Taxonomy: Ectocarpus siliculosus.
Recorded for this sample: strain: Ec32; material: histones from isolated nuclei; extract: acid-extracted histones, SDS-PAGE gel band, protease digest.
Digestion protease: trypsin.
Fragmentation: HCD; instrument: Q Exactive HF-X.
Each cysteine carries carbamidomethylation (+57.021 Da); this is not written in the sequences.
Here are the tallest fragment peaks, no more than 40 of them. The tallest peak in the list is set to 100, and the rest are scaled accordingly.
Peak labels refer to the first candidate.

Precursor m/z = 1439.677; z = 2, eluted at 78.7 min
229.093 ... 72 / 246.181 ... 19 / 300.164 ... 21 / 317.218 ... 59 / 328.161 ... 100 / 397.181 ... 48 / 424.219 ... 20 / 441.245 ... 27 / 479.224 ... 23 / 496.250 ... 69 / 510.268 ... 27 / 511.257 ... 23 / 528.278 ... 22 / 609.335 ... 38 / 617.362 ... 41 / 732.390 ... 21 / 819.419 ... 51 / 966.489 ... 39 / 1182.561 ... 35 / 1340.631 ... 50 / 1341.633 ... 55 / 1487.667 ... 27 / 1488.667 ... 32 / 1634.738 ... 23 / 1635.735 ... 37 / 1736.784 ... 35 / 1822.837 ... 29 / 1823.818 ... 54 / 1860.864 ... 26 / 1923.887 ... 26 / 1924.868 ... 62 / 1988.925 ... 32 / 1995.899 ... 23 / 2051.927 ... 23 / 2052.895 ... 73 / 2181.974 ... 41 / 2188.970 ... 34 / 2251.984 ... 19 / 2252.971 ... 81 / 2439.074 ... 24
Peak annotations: {"328.161": "b4", "229.093": "b3", "317.218": "y3", "1341.633": "y13 isotope", "819.419": "y8", "1340.631": "y13", "617.362": "y6", "966.489": "y9", "609.335": "b7-18", "1635.735": "y15 isotope", "1182.561": "y11", "1488.667": "y14 isotope", "441.245": "b5", "510.268": "b6-18", "1487.667": "y14", "2051.927": "y20", "1634.738": "y15", "528.278": "b6", "732.390": "y7", "300.164": "a4", "424.219": "b5-17", "2251.984": "y22", "246.181": "y2"}
Leading candidate: NGGVLSVAEGATSTFM(+15.99)GTSEFSDNSVAVK, 99%
Modifications: oxidation on M16
Molecular formula: C121H192N32O47S
Calculated mass: 2877.3338 Da
Intensity explained: 55%
Bonds covered: 16 of 28
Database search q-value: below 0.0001
Protein: Asn/thr-rich large protein family protein (Esi_0024_0055, D8LJ44)
Residues: 101-129
Species: Ectocarpus siliculosus
Observed mass: 2877.339 Da